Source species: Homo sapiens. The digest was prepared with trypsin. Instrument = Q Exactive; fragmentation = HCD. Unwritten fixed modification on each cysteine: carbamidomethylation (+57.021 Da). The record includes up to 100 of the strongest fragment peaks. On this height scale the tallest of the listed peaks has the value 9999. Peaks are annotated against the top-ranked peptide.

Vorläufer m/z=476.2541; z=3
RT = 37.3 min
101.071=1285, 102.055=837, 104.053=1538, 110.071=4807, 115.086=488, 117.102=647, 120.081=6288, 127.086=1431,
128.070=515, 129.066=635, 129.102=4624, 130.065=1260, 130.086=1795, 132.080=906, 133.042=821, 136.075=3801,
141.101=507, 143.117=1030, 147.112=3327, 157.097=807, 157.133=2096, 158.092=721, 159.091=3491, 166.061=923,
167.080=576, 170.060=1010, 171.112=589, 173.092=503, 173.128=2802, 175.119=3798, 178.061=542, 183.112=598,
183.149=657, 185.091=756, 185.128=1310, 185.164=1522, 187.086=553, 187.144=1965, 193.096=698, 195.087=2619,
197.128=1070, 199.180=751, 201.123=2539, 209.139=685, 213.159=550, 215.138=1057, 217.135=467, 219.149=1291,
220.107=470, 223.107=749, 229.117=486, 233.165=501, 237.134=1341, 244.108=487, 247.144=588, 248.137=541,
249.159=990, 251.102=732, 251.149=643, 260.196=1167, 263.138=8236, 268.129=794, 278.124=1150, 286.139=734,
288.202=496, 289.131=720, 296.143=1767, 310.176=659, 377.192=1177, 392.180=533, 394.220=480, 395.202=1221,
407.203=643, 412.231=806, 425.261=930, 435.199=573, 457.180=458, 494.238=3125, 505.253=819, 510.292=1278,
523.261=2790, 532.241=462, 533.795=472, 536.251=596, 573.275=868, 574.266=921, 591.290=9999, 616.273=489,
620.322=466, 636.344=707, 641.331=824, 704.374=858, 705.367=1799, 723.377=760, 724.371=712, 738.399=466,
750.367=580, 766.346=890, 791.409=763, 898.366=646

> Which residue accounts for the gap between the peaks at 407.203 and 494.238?
The spacing of 87.035 matches serine (S), whose residue mass is 87.032.

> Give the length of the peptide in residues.
It has 13 residues.

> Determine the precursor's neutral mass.
1425.740 Da, from (m/z − 1.00728) × 3.

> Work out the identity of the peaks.
101.071 immonium Q; 104.053 immonium M; 110.071 immonium H; 158.092 y1-NH3; 175.119 y1; 195.087 b2; 268.129 internal-PST-H2O; 278.124 b3-H2O; 286.139 internal-PST; 289.131 y2-NH3; 377.192 b4-H2O; 395.202 b4; 407.203 y3; 494.238 y4; 505.253 b5-H2O; 523.261 b5; 573.275 y5-H2O; 574.266 y5-NH3; 591.290 y5; 636.344 b6; 704.374 y6; 705.367 b7-H2O; 723.377 b7; 791.409 y7

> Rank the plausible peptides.
GHTVQISLPSTMR (confidence 0.99)